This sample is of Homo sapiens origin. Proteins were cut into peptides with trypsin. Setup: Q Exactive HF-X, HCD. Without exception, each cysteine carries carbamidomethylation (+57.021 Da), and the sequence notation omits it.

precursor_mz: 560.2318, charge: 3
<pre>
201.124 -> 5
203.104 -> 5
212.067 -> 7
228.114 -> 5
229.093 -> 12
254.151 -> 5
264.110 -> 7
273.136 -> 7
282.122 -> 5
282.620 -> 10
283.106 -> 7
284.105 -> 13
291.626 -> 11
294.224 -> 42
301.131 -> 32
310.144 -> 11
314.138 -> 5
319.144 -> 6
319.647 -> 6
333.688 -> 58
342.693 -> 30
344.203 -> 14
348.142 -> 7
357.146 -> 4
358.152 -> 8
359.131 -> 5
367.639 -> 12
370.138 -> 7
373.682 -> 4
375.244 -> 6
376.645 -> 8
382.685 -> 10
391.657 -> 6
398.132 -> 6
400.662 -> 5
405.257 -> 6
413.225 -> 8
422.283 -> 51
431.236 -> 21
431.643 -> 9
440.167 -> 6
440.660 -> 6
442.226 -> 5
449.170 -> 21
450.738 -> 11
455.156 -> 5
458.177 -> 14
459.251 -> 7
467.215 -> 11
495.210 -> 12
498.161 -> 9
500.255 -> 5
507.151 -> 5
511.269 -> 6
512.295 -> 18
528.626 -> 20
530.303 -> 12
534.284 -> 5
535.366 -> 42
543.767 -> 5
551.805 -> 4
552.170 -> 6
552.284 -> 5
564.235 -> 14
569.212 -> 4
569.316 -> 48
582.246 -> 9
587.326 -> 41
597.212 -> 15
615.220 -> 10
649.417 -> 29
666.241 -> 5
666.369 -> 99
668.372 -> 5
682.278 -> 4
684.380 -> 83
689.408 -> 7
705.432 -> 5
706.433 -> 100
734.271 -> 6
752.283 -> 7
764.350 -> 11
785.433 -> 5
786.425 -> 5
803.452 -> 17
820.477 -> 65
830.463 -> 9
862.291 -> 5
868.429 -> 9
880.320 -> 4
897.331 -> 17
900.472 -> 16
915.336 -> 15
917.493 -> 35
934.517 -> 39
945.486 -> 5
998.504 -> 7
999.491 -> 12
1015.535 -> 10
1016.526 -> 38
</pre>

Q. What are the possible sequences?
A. YHGHSMS(ph)DPGVSYR(+6) (strong); YHGHS(ph)MSDPGVSYR(+6) (very weak)
Positional isomers that this scan does not fully resolve.

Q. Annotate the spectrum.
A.
666.37 y6-H2O
684.38 y6
333.69 y6-H2O(2+)
569.32 y5-H2O
587.33 y5
301.13 b2
342.69 y6(2+)
449.17 b8-H3PO4(2+)
431.24 y3
512.30 y4-H2O
897.33 b8-H3PO4
344.20 y2
564.24 b5-H2O
530.30 y4
495.21 b4
467.22 a4
291.63 b5(2+)
282.62 b5-H2O(2+)
431.64 b7-H2O(2+)
868.43 y8-H3PO4
582.25 b5
498.16 b8(2+)
413.23 y3-H2O
358.15 b3
348.14 b6-H2O(2+)
264.11 internal GHS-H2O
273.14 a2
391.66 b7-H3PO4(2+)
282.12 internal GHS
254.15 internal PGV
357.15 b6(2+)